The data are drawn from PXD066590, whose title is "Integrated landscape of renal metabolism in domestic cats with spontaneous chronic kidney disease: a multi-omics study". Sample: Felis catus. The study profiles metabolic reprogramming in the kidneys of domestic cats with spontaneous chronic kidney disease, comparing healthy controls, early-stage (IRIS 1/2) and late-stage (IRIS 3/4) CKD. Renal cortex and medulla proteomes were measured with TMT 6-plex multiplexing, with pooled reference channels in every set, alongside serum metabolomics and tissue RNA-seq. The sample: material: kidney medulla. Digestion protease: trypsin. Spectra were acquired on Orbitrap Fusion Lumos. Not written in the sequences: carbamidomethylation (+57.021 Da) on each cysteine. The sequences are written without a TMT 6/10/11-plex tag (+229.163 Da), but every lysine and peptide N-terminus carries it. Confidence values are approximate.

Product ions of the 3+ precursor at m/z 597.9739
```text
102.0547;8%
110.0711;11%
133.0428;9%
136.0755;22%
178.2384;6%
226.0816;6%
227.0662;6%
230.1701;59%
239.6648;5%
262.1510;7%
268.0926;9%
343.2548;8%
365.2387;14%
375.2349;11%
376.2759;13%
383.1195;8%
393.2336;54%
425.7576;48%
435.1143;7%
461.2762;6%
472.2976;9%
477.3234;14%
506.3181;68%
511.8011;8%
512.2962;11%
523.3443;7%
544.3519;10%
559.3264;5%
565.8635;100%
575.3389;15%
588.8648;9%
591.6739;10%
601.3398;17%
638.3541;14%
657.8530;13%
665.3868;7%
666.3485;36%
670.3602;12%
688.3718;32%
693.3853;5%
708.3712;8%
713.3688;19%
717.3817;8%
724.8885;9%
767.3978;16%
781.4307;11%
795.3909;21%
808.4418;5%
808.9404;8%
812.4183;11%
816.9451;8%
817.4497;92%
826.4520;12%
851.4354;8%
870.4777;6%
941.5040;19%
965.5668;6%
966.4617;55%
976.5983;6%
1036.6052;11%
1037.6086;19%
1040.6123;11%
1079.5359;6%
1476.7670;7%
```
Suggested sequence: LEESYDLNSHLSR 99%
Error: -0.2 ppm
Bonds covered: 10 of 12
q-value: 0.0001
Precursor neutral mass: 1790.900 Da
Residues whose order the peaks leave open: N8-S9, S12-R13
Fragment matches: 230.1701 = tag ion; 966.4617 = b6; 688.3718 = b4; 136.0755 = Y immonium; 713.3688 = y6; 601.3398 = b3; 670.3602 = b4-H2O; 826.4520 = y7; 110.0711 = H immonium; 375.2349 = y3; 512.2962 = y4; 472.2976 = b2; 102.0547 = E immonium; 343.2548 = b1; 851.4354 = b5; 262.1510 = y2; 808.4418 = y7-H2O